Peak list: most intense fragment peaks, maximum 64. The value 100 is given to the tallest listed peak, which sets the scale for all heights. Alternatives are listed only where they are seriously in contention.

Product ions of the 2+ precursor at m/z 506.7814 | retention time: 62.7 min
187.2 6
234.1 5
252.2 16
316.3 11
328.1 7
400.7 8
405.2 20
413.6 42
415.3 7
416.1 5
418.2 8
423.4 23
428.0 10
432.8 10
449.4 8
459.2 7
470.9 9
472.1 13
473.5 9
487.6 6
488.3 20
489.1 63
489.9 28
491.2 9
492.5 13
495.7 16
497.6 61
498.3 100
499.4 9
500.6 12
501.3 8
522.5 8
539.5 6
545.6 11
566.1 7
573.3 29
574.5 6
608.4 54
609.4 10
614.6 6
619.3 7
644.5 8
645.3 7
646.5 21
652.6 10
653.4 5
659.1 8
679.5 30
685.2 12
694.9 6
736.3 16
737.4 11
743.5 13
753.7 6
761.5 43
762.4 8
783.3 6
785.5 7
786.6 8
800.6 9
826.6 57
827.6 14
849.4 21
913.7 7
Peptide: VSFAGDAIPK[+8.0142]
Posterior probability: 0.99
Other contenders: none
Matched intensity: 37%
Bond coverage: 5 of 9
Neutral mass: 1011.548 Da
Stretches of unproven order: G5-I8, P9-K10
Fragment matches:
- prec-H2O(2+), 497.6
- y8, 826.6
- y6, 608.4
- b8, 761.5
- y8(2+), 413.6
- y7, 679.5
- b4, 405.2
- y2, 252.2
- y8+i, 827.6
- b8-H2O, 743.5
- b3-H2O, 316.3
- y6+i, 609.4
- b8+i, 762.4
- y9, 913.7
- b2, 187.2

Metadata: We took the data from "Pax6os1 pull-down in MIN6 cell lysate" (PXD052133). In terms of species, the sample is from Mus musculus. Streptavidin-aptamer tagged RNA bait on streptavidin beads, incubated with SILAC MIN6 lysate (heavy: Pax6os1; light: Slc16a1 3' UTR control), biotin elution; Orbitrap Fusion LC-MS/MS. The sample: strain: MIN6; material: cell lysate; treatment: RNA pull-down; bait: Pax6os1 (heavy) mixed with Slc16a1 3' UTR control (light). The digest was prepared with trypsin. Note that the data were acquired on Orbitrap Fusion with CID fragmentation. Fragment m/z values are accurate only to about 0.5.